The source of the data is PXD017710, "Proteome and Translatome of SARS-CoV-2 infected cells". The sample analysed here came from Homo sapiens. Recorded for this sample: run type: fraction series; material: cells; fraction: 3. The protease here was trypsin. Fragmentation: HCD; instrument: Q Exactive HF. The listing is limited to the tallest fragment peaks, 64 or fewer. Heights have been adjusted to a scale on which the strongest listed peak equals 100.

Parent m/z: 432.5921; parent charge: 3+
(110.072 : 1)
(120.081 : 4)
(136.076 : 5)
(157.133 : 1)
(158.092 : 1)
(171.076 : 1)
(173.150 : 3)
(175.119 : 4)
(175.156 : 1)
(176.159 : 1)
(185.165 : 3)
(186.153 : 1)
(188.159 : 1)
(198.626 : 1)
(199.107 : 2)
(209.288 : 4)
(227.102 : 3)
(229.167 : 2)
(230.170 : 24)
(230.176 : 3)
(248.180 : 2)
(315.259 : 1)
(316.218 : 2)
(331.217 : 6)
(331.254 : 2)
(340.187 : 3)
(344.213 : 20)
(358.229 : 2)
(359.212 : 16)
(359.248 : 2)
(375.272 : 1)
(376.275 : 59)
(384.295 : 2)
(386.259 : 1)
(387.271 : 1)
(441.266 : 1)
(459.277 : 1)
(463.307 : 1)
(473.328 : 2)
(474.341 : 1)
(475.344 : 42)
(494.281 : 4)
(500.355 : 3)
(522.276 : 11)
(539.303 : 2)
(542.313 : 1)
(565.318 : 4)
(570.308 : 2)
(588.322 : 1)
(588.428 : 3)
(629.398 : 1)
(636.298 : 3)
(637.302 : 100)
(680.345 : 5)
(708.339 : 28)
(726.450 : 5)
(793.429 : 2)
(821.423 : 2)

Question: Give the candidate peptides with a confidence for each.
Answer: (tmt)-EYDALVK(tmt) (prob. 99%)

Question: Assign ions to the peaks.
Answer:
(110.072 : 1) unassigned
(120.081 : 4) unassigned
(136.076 : 5) immonium Y
(157.133 : 1) unassigned
(158.092 : 1) unassigned
(171.076 : 1) unassigned
(173.150 : 3) unassigned
(175.119 : 4) unassigned
(175.156 : 1) unassigned
(176.159 : 1) unassigned
(185.165 : 3) unassigned
(186.153 : 1) unassigned
(188.159 : 1) unassigned
(198.626 : 1) unassigned
(199.107 : 2) unassigned
(209.288 : 4) unassigned
(227.102 : 3) unassigned
(229.167 : 2) unassigned
(230.170 : 24) intact tag
(230.176 : 3) unassigned
(248.180 : 2) unassigned
(315.259 : 1) unassigned
(316.218 : 2) unassigned
(331.217 : 6) a1
(331.254 : 2) unassigned
(340.187 : 3) unassigned
(344.213 : 20) unassigned
(358.229 : 2) unassigned
(359.212 : 16) b1
(359.248 : 2) y1-NH3
(375.272 : 1) unassigned
(376.275 : 59) y1
(384.295 : 2) unassigned
(386.259 : 1) unassigned
(387.271 : 1) unassigned
(441.266 : 1) unassigned
(459.277 : 1) unassigned
(463.307 : 1) unassigned
(473.328 : 2) unassigned
(474.341 : 1) unassigned
(475.344 : 42) y2
(494.281 : 4) a2
(500.355 : 3) unassigned
(522.276 : 11) b2
(539.303 : 2) unassigned
(542.313 : 1) unassigned
(565.318 : 4) unassigned
(570.308 : 2) unassigned
(588.322 : 1) unassigned
(588.428 : 3) y3
(629.398 : 1) unassigned
(636.298 : 3) unassigned
(637.302 : 100) b3
(680.345 : 5) a4
(708.339 : 28) b4
(726.450 : 5) unassigned
(793.429 : 2) a5
(821.423 : 2) b5
Probably co-isolated: (tmt)-NPEPELLVR/3 at m/z 432.59, with 175.119 -> y1 | 387.271 -> y3 | 441.266 -> b2 | 500.355 -> y4 | 570.308 -> b3 | 629.398 -> y5 | 726.450 -> y6